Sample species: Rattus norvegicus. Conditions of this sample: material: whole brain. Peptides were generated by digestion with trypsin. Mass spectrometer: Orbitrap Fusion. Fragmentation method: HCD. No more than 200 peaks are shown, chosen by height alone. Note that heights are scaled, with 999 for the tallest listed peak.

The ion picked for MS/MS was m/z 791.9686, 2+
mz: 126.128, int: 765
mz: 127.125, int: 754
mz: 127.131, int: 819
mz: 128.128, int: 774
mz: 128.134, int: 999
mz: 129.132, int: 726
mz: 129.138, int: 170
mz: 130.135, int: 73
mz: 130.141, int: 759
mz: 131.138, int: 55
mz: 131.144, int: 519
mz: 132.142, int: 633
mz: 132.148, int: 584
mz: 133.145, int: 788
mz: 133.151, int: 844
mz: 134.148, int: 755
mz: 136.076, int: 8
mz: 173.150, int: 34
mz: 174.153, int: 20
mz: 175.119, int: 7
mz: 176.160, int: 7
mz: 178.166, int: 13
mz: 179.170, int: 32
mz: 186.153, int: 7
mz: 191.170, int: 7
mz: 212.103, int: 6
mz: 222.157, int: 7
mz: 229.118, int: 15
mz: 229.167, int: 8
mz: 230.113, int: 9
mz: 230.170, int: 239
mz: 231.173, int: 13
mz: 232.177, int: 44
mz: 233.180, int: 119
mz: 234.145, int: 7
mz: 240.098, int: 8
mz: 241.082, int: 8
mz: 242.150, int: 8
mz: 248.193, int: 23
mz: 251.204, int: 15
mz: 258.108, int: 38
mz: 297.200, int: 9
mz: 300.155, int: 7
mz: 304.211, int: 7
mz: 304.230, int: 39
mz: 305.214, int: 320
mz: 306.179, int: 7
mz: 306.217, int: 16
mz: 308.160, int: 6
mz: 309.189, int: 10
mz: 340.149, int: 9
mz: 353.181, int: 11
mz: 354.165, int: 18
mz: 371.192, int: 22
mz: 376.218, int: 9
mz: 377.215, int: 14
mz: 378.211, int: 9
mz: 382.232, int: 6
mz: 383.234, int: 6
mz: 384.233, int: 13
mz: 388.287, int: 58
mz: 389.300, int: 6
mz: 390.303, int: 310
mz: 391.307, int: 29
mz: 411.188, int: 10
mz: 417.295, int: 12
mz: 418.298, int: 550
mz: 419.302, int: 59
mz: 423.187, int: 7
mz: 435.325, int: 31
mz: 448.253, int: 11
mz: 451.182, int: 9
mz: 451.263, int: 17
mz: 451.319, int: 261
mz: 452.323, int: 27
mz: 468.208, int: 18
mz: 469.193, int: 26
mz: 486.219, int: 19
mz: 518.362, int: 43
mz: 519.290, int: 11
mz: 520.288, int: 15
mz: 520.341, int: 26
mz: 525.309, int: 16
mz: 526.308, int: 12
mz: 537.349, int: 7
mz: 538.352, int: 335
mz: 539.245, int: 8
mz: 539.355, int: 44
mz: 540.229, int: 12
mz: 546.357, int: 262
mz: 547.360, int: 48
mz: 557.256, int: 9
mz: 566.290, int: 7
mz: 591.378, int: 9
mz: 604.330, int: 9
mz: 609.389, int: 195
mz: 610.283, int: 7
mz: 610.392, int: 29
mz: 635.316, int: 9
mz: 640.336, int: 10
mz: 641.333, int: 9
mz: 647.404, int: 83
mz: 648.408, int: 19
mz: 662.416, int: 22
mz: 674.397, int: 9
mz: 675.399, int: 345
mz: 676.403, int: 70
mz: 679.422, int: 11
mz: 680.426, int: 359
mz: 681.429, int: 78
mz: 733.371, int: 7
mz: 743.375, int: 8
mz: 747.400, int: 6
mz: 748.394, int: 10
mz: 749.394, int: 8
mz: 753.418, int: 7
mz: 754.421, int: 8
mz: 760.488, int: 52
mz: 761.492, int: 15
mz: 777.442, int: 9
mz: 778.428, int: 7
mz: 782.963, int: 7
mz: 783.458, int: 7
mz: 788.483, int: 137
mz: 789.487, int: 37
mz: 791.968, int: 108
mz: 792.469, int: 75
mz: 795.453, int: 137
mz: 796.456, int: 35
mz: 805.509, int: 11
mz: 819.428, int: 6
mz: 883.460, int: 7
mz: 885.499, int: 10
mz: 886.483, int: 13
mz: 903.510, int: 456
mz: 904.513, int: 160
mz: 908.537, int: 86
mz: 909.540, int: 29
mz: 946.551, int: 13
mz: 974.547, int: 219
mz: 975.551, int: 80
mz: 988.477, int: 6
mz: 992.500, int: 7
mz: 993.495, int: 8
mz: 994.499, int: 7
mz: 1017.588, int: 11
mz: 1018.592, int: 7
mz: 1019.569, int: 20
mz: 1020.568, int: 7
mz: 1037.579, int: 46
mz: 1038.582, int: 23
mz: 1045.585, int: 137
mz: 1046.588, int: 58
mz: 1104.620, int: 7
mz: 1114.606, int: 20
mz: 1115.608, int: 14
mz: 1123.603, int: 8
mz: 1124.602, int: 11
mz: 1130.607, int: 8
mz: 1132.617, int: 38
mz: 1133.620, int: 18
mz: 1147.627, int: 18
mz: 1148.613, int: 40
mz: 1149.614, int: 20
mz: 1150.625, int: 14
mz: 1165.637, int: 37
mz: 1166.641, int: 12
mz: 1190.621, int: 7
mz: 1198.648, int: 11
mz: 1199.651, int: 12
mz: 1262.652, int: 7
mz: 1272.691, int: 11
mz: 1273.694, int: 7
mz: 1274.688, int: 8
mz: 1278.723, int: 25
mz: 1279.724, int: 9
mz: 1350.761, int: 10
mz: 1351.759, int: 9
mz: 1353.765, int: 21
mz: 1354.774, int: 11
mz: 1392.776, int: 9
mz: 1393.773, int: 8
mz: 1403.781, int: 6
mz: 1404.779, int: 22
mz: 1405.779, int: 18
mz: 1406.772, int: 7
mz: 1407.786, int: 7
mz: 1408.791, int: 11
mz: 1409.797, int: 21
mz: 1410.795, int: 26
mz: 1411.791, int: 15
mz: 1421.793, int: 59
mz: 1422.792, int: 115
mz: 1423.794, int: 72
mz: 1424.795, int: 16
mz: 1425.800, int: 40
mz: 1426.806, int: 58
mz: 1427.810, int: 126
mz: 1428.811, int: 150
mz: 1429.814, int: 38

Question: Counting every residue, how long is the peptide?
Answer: The peptide is 9 residues long.

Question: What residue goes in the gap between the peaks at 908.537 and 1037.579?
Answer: With a residue mass of 129.043, glutamate (E) matches the gap of 129.042.

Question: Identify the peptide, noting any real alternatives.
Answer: (+304.21)-LQELDAASK(+304.21), probability 99%

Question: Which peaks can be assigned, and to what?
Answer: 126.128 (tag reporter); 127.125 (tag reporter); 127.131 (tag reporter); 128.128 (tag reporter); 128.134 (tag reporter); 129.132 (tag reporter); 129.138 (tag reporter); 130.135 (tag reporter); 130.141 (tag reporter); 131.138 (tag reporter); 131.144 (tag reporter); 132.142 (tag reporter); 132.148 (tag reporter); 133.145 (tag reporter); 133.151 (tag reporter); 134.148 (tag reporter); 212.103 (internal AAS-H2O); 229.118 (internal LD); 230.113 (internal AAS); 240.098 (internal QE-H2O); 258.108 (internal QE); 300.155 (internal LDA); 305.214 (whole tag); 306.217 (whole tag isotope); 353.181 (internal QEL-H2O); 371.192 (internal QEL); 390.303 (a1); 391.307 (a1 isotope); 418.298 (b1); 419.302 (b1 isotope); 451.319 (y1); 452.323 (y1 isotope); 486.219 (internal QELD); 518.362 (a2); 519.290 (y7^2); 520.341 (y2-H2O); 538.352 (y2); 539.355 (y2 isotope); 546.357 (b2); 547.360 (b2 isotope); 591.378 (y3-H2O); 609.389 (y3); 610.392 (y3 isotope); 647.404 (a3); 648.408 (a3 isotope); 662.416 (y4-H2O); 675.399 (b3); 676.403 (b3 isotope); 680.426 (y4); 681.429 (y4 isotope); 760.488 (a4); 761.492 (a4 isotope); 777.442 (y5-H2O); 778.428 (y5-NH3); 782.963 (p-H2O^2); 783.458 (p-H2O^2 isotope); 788.483 (b4); 789.487 (b4 isotope); 791.968 (p^2); 792.469 (p^2 isotope); 795.453 (y5); 796.456 (y5 isotope); 885.499 (b5-H2O); 886.483 (b5-NH3); 903.510 (b5); 904.513 (b5 isotope); 908.537 (y6); 909.540 (y6 isotope); 946.551 (a6); 974.547 (b6); 975.551 (b6 isotope); 1017.588 (a7); 1018.592 (a7 isotope); 1019.569 (y7-H2O); 1020.568 (y7-H2O isotope); 1037.579 (y7); 1038.582 (y7 isotope); 1045.585 (b7); 1046.588 (b7 isotope); 1104.620 (a8); 1114.606 (b8-H2O); 1115.608 (b8-H2O isotope); 1132.617 (b8); 1133.620 (b8 isotope); 1147.627 (y8-H2O); 1148.613 (y8-NH3); 1149.614 (y8-NH3 isotope); 1150.625 (y8-NH3 2nd isotope); 1165.637 (y8); 1166.641 (y8 isotope)

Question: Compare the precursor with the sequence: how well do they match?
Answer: Compared with the calculated m/z (791.9684), the error amounts to +0.2 ppm.

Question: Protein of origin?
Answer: Clathrin light chain B (Cltb, P08082), residues 114 to 122.

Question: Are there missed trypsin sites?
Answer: No, none.